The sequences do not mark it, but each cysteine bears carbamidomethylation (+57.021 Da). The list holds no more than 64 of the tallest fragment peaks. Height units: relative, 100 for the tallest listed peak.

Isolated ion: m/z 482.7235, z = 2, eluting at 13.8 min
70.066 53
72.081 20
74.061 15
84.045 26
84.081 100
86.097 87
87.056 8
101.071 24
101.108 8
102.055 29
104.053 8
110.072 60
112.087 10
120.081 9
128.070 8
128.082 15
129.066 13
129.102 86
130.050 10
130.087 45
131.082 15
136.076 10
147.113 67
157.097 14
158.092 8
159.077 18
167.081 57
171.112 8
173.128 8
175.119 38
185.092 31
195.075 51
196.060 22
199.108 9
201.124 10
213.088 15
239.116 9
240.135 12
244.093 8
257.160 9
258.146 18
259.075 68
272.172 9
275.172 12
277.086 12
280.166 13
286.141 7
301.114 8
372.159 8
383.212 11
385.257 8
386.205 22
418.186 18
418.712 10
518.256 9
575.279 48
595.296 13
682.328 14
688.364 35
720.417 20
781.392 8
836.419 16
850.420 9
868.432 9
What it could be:
#1 EM(ox)LGDQQK (confidence 99%)
Modified residues: oxidation on M2
Elemental formula: C38H65N11O16S
Precursor mass error: -0.7 ppm
Explained intensity: 52%
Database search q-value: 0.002
Residues whose order the peaks leave open: E1-M2, D5-Q6
Annotation:
70.066 53 n/a
72.081 20 n/a
74.061 15 n/a
84.045 26 imm(E-H2O)
84.081 100 imm(K-NH3)
86.097 87 imm(L/I)
87.056 8 n/a
101.071 24 imm(Q)
101.108 8 imm(K)
102.055 29 a_1
104.053 8 imm(M)
110.072 60 n/a
112.087 10 n/a
120.081 9 n/a
128.070 8 n/a
128.082 15 n/a
129.066 13 n/a
129.102 86 y_1-H2O
130.050 10 n/a
130.087 45 y_1-NH3
131.082 15 n/a
136.076 10 n/a
147.113 67 y_1
157.097 14 n/a
158.092 8 n/a
159.077 18 n/a
167.081 57 n/a
171.112 8 n/a
173.128 8 n/a
175.119 38 n/a
185.092 31 n/a
195.075 51 n/a
196.060 22 n/a
199.108 9 n/a
201.124 10 n/a
213.088 15 b_2-CH4SO
239.116 9 n/a
240.135 12 n/a
244.093 8 n/a
257.160 9 y_2-H2O
258.146 18 y_2-NH3
259.075 68 b_2-H2O
272.172 9 n/a
275.172 12 y_2
277.086 12 b_2
280.166 13 n/a
286.141 7 int LGD
301.114 8 int GDQ
372.159 8 b_3-H2O
383.212 11 n/a
385.257 8 n/a
386.205 22 y_3-NH3
418.186 18 n/a
418.712 10 n/a
518.256 9 y_4
575.279 48 y_5
595.296 13 n/a
682.328 14 n/a
688.364 35 y_6
720.417 20 n/a
781.392 8 n/a
836.419 16 n/a
850.420 9 n/a
868.432 9 n/a

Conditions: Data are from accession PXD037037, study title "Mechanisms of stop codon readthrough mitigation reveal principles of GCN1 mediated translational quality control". Organisms in this study: Caenorhabditis elegans and Homo sapiens. Proteins were proteolysed with trypsin. Precursors were fragmented using HCD; instrument: Q Exactive HF.